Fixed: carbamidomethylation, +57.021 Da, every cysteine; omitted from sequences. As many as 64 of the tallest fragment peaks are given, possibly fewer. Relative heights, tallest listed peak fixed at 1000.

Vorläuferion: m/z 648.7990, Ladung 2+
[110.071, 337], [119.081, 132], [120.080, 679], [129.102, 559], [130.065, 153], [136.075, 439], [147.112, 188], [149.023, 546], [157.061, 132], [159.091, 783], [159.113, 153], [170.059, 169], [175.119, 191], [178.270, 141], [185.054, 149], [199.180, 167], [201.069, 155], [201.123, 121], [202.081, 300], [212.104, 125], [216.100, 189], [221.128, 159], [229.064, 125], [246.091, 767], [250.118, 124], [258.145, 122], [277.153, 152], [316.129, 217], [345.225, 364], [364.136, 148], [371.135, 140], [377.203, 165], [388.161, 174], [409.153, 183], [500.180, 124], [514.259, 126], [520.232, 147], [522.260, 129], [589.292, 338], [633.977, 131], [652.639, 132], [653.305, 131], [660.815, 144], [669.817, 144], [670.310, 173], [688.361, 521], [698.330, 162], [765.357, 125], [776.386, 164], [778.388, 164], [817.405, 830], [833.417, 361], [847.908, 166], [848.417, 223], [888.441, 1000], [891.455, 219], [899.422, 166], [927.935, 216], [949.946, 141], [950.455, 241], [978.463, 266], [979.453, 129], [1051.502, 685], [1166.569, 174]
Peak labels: 175.119 -> y_1 +R, 345.225 -> y_3 +GI, 589.292 -> y_5 +EN(+0.98), 688.361 -> y_6 +V, 817.405 -> y_7 +E, 888.441 -> y_8 +A, 1051.502 -> y_9 +Y, 246.091 -> b_2 +MN, 409.153 -> b_3 +Y, 229.064 -> b_2-NH3, 136.075 -> Imm-Y
Match: MNYAEVEN(+0.98)GIR
Probability correct: 0.98
Other possibilities: none
Mods: deamidation on N8; Molecular formula: C54H85N15O20S; Calculated mass: 1295.5816 Da; Matched intensity: 33%; Residues whose order the peaks leave open: M1-N2, E7-N8, G9-I10

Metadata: Proteins were proteolysed with trypsin. The measurements used LTQ Orbitrap as the mass spectrometer and HCD for fragmentation.